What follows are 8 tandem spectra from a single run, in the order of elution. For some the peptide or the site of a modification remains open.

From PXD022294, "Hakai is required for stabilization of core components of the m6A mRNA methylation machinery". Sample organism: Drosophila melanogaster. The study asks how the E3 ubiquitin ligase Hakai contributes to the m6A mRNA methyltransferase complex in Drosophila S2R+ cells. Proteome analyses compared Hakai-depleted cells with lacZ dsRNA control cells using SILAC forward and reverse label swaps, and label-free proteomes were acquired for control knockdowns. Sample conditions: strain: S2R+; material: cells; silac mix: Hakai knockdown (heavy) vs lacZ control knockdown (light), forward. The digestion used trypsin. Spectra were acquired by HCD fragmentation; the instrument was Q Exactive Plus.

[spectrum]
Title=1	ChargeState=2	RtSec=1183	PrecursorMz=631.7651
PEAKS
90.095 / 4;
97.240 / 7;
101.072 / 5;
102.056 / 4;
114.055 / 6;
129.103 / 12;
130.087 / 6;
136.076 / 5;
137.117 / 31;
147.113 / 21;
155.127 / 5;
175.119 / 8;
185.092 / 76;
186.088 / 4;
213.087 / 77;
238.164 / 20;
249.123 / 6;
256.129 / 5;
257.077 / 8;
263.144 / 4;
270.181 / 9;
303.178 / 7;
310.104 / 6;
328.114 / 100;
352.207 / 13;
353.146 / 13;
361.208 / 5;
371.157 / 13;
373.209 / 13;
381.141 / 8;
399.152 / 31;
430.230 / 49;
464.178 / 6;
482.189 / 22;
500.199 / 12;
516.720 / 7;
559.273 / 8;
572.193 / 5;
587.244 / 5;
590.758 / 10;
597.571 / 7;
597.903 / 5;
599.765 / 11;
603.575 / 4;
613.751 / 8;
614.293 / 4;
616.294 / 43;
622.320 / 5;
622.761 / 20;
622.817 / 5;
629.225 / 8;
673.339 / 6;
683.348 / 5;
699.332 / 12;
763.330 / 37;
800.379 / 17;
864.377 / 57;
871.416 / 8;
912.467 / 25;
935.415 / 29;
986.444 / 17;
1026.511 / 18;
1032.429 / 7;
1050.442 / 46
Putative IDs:
#1 [Delta:H(2)C(2)]-ADDATM[Oxidation]GEGPEK	75%
Interpreted peaks: y_1+ +K 147.113, y_3+ +PE 373.209, y_4+ +G 430.230, y_5+ +E 559.273, y_6+ +G 616.294, y_7+ +M[Oxidation] 763.330, y_8+ +T 864.377, y_9+ +A 935.415, y_10+ +D 1050.442, b_2+ +[Delta:H(2)C(2)]-AD 213.087, b_3+ +D 328.114, b_4+ +A 399.152, b_5+ +T 500.199, y_1-H2O+ 129.103, y_1-NH3+ 130.087, y_7-CH4SO+ 699.332, y_8-CH4SO+ 800.379, y_9-CH4SO+ 871.416, y_10-CH4SO+ 986.444, y_10-H2O+ 1032.429, y_10-H2O++ 516.720, b_3-H2O+ 310.104, b_4-H2O+ 381.141, b_5-H2O+ 482.189, b_6-H2O+ 629.225, a_2+ 185.092, a_4+ 371.157, precursor-CH4SO++ 599.765, precursor-H2O++ 622.761, imm(E) 102.056

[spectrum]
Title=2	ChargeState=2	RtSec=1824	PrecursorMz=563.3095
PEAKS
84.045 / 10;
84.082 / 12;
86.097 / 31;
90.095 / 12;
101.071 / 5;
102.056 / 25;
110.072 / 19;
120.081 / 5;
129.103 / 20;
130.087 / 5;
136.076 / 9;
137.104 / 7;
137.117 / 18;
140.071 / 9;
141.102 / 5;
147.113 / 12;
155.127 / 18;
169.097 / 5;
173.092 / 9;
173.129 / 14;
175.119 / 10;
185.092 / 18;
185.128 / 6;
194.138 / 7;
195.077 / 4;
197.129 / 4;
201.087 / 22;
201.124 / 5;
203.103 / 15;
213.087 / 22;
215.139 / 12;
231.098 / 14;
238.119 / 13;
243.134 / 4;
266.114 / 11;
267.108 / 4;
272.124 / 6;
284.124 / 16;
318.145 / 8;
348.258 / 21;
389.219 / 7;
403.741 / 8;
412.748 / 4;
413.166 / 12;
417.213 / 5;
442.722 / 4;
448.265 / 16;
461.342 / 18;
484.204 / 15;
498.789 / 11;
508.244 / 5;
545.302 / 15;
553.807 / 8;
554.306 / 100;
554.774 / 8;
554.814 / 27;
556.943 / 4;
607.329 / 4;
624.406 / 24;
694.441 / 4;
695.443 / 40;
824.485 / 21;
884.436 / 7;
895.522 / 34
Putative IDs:
#1 ETAEAYLGK[Label:13C(6)15N(2)]K[Label:13C(6)15N(2)]	99%
Interpreted peaks: y_1+ +K[Label:13C(6)15N(2)] 155.127, y_3+ +GK[Label:13C(6)15N(2)] 348.258, y_4+ +L 461.342, y_5+ +Y 624.406, y_6+ +A 695.443, y_7+ +E 824.485, y_7++ 412.748, y_8+ +A 895.522, y_8++ 448.265, y_9++ +T 498.789, b_2+ +ET 231.098, y_1-H2O+ 137.117, y_7-H2O++ 403.741, b_2-H2O+ 213.087, b_3-H2O+ 284.124, b_4-H2O+ 413.166, b_5-H2O+ 484.204, a_1+ 102.056, a_2+ 203.103, precursor-H2O++ 554.306, int TA 173.092, int GK[Label:13C(6)15N(2)] 194.138, int AE 201.087, int AEA 272.124, imm(E-H2O) 84.045, imm(L/I) 86.097, imm(Y) 136.076

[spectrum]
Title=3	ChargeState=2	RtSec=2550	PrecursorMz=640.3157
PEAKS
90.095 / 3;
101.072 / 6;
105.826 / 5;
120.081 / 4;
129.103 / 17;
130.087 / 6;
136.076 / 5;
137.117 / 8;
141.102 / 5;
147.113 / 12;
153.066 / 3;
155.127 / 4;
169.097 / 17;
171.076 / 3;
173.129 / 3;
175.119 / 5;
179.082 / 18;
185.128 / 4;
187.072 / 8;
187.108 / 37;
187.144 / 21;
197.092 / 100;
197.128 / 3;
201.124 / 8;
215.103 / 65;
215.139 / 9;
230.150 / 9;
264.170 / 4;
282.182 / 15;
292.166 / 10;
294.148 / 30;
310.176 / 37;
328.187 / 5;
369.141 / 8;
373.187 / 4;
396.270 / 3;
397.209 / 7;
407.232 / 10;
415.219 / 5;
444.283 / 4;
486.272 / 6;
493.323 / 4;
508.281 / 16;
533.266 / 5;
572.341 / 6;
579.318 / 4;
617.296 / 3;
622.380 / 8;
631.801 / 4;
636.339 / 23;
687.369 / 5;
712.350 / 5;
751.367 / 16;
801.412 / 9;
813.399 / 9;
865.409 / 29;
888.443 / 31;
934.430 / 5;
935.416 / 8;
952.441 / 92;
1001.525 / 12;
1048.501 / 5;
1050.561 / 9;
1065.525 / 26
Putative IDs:
#1 [Acetyl]-ATISNDGATIM[Oxidation]K	80%
Interpreted peaks: y_1+ +K 147.113, y_2+ +M[Oxidation] 294.148, y_3+ +I 407.232, y_4+ +T 508.281, y_5+ +A 579.318, y_6+ +G 636.339, y_7+ +D 751.367, y_8+ +N 865.409, y_9+ +S 952.441, y_10+ +I 1065.525, y_10++ 533.266, b_2+ +[Acetyl]-AT 215.103, b_3+ +I 328.187, b_4+ +S 415.219, y_1-H2O+ 129.103, y_1-NH3+ 130.087, y_2-CH4SO+ 230.150, y_4-CH4SO+ 444.283, y_6-CH4SO+ 572.341, y_7-CH4SO+ 687.369, y_8-CH4SO+ 801.412, y_9-CH4SO+ 888.443, y_9-H2O+ 934.430, y_9-NH3+ 935.416, y_10-CH4SO+ 1001.525, y_10-NH3+ 1048.501, b_2-H2O+ 197.092, b_3-H2O+ 310.176, b_4-H2O+ 397.209, a_2+ 187.108, precursor-NH3++ 631.801, int IS-CO 173.129, int TI-CO 187.144, int TI-H2O 197.128, int IS 201.124, int TI 215.139

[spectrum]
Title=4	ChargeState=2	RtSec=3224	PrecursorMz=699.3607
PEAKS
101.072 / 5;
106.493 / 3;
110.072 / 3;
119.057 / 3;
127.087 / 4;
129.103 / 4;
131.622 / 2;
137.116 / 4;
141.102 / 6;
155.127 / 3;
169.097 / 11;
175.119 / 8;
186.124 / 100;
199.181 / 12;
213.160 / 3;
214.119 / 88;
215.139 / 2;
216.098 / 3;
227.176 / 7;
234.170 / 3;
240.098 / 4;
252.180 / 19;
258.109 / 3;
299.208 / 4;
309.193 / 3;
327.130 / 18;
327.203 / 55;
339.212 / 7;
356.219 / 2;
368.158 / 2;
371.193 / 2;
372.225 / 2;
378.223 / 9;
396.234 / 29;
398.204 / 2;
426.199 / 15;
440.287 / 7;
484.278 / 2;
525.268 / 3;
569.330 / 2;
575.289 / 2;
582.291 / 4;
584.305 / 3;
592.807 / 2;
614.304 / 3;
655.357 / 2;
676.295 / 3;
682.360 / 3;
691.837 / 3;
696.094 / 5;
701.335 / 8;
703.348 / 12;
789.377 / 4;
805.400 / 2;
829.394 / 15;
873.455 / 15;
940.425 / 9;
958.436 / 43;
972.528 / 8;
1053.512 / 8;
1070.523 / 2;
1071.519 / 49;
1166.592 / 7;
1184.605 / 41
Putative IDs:
#1 [Delta:H(2)C(2)]-DGQVVGIGAGQQSR	35%
Interpreted peaks: y_1+ +R 175.119, y_5+ 575.289, y_7+ +GA 703.348, y_9+ +GI 873.455, y_10+ +V 972.528, b_3+ +[Delta:H(2)C(2)]-DGQ 327.130, b_4+ +V 426.199, b_5+ +V 525.268, b_6+ +G 582.291, a_4+ 398.204, imm(Q) 101.072

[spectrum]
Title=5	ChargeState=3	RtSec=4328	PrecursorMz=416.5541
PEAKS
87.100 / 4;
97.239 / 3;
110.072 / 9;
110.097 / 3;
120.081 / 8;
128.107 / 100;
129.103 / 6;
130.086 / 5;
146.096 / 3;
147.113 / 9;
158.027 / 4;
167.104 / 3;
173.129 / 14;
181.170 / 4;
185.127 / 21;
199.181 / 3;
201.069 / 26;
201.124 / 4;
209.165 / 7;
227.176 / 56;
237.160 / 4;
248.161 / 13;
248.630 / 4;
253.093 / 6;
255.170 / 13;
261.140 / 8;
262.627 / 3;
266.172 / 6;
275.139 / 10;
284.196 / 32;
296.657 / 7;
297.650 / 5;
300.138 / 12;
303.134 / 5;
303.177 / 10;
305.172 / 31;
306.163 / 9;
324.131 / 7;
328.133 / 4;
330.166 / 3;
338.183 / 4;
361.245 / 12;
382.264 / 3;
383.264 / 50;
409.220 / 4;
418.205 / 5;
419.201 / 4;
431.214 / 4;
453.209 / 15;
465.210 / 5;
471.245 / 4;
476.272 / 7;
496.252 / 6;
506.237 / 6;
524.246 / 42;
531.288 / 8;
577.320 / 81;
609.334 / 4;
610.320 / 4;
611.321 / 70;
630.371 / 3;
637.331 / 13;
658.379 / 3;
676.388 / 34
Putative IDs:
#1 SIHDAIC[Nethylmaleimide]VVR[Label:13C(6)15N(4)]	50%
#2 SLHDALC[Nethylmaleimide]VVR[Label:13C(6)15N(4)]	50%
Interpreted peaks for the first candidate: y_1+ +R[Label:13C(6)15N(4)] 185.127, y_2+ +V 284.196, y_3+ +V 383.264, y_4+ +C[Nethylmaleimide] 611.321, y_4++ 306.163, b_2+ +SI 201.124, b_3+ +H 338.183, b_4+ +D 453.209, b_5+ +A 524.246, b_5++ 262.627, b_6+ +I 637.331, y_4-NH3++ 297.650, b_5-H2O+ 506.237, a_2+ 173.129, a_5+ 496.252, a_6+ 609.334, int HDA 324.131, imm(H) 110.072

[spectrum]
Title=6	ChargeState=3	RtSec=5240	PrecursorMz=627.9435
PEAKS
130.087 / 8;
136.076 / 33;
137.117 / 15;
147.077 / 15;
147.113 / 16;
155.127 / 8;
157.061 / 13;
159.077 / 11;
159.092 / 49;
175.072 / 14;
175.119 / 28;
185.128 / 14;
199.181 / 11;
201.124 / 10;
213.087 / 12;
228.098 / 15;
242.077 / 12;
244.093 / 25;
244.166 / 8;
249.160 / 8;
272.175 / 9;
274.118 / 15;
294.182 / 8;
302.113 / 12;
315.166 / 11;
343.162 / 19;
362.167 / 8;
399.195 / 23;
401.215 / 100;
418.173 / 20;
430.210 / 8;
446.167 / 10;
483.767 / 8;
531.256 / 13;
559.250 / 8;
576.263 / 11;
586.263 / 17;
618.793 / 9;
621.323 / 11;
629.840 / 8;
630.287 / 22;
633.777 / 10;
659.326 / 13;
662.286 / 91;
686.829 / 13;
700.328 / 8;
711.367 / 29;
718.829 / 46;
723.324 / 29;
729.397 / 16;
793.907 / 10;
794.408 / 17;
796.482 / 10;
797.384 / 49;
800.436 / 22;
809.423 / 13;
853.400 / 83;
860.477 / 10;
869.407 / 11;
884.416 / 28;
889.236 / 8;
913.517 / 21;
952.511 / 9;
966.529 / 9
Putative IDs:
#1 GSDWLGDQ[Deamidated]DAIHYM[Oxidation]TR	85%
Interpreted peaks: y_1+ +R 175.119, y_4+ +YM[Oxidation]T 586.263, y_5+ +H 723.324, y_5++ 362.167, y_9++ 576.263, y_10++ +D 633.777, y_11++ +G 662.286, y_12++ +L 718.829, b_4+ 446.167, b_5+ +L 559.250, y_5-CH4SO+ 659.326, y_11-CH4SO++ 630.287, y_12-CH4SO++ 686.829, b_3-H2O+ 242.077, a_4+ 418.173, a_5+ 531.256, imm(Y) 136.076, imm(W) 159.092

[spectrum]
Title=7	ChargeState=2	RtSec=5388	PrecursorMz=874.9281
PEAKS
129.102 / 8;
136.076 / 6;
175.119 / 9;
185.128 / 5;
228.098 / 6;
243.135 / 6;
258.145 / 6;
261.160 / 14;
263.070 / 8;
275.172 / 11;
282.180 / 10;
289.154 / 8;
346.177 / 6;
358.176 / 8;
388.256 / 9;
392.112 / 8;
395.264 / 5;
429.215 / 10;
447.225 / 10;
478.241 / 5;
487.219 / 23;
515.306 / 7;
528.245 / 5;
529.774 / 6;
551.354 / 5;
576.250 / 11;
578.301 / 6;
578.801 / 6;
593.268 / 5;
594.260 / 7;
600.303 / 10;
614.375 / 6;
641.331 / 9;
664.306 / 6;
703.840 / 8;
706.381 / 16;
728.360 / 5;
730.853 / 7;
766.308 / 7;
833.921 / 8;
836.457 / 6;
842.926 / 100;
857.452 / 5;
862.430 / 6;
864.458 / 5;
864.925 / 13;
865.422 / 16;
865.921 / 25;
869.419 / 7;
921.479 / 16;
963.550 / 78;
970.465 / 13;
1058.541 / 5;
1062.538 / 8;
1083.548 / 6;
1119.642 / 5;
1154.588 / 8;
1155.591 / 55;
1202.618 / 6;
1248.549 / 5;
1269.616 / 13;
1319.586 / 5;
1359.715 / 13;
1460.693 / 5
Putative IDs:
#1 [Delta:H(2)C(2)]-VYGTM[Oxidation]PHGGYGLGLER	75%
Interpreted peaks: y_1+ +R 175.119, y_8+ 864.458, y_9+ +G 921.479, y_10+ +H 1058.541, y_10++ 529.774, y_11+ +P 1155.591, y_11++ 578.301, y_14+ +GTM[Oxidation] 1460.693, y_14++ 730.853, b_2+ +[Delta:H(2)C(2)]-VY 289.154, b_3+ +G 346.177, b_4+ +T 447.225, b_5+ +M[Oxidation] 594.260, b_4-H2O+ 429.215, b_5-H2O+ 576.250, a_2+ 261.160, precursor-CH4SO++ 842.926, precursor-H2O++ 865.921, imm(Y) 136.076, y_11++ 13C 578.801

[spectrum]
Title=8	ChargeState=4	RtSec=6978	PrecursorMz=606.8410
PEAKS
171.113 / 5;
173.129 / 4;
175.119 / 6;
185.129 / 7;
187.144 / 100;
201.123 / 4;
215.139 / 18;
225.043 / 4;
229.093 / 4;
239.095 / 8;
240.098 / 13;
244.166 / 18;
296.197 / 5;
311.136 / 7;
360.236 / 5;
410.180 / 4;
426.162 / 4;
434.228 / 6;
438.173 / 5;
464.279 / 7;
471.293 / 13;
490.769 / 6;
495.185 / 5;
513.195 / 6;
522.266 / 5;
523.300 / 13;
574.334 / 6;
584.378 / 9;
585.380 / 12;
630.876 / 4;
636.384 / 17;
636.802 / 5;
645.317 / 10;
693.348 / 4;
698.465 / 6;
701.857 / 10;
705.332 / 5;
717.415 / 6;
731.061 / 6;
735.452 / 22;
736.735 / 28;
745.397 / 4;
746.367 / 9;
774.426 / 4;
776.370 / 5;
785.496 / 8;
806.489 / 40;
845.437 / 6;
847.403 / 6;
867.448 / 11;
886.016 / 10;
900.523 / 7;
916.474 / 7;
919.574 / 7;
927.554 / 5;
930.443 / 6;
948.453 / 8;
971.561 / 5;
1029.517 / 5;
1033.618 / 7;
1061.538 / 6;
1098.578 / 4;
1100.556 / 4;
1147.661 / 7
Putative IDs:
#1 TLGENHPAVAATLNNLAVLYGKR picked at isotope +2	99%
Interpreted peaks: y_1+ +R 175.119, y_3+ +GK 360.236, y_4+ +Y 523.300, y_5+ +L 636.384, y_6+ +V 735.452, y_7+ +A 806.489, y_8+ +L 919.574, y_9+ +N 1033.618, y_10+ +N 1147.661, y_10++ 574.334, y_11++ +L 630.876, y_17++ 886.016, y_21+++ 736.735, y_22+++ +L 774.426, b_2+ +TL 215.139, b_11+ 1061.538, b_11-H2O++ 522.266, a_2+ 187.144, a_3+ 244.166, int LG 171.113, int LA 185.129, int NN 229.093, int GENH 438.173